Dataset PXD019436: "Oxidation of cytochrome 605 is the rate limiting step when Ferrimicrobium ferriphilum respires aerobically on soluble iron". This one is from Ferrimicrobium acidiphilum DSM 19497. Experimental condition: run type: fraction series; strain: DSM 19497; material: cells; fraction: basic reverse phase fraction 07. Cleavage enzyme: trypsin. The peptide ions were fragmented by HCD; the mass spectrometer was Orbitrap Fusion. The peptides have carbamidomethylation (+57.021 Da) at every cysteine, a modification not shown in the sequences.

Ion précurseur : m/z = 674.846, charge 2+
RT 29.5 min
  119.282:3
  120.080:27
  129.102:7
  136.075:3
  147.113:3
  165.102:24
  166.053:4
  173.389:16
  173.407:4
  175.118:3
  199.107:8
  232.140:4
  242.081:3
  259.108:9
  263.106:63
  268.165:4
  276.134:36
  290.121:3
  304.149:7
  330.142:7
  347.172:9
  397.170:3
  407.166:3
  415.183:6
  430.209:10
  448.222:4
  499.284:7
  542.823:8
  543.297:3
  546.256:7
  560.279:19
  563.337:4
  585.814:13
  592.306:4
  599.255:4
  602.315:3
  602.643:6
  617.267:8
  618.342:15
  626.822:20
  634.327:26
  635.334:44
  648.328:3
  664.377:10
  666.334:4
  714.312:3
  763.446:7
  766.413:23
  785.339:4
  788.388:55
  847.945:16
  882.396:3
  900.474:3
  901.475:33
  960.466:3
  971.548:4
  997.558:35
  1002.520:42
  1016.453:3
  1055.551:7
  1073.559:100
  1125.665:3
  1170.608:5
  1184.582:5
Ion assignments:
imm F: 120.080
y1: 175.118
y2: 232.140
b2-NH3: 259.108
b2: 276.134
b3-NH3: 330.142
b3: 347.172
b4-H2O: 430.209
b4: 448.222
b5-H2O: 543.297
y5: 560.279
y11-H2O^2+: 592.306
prec-NH3^2+: 666.334
y7: 788.388
y8: 901.475
y9: 1002.520
y10-H2O: 1055.551
y10: 1073.559
y11-NH3: 1184.582
First choice: FQATIIDQAEGR
Probability: 99%
Bond coverage: 7 of 11
Source protein: Heme-binding protein A (hbpA, A0A0D8FTQ9)
Protein positions: 411-422
Protein's organism: Ferrimicrobium acidiphilum
Precursor neutral mass: 1347.677 Da
Order not fixed by the main ion series: F1-Q2, I6-D7, Q8-E10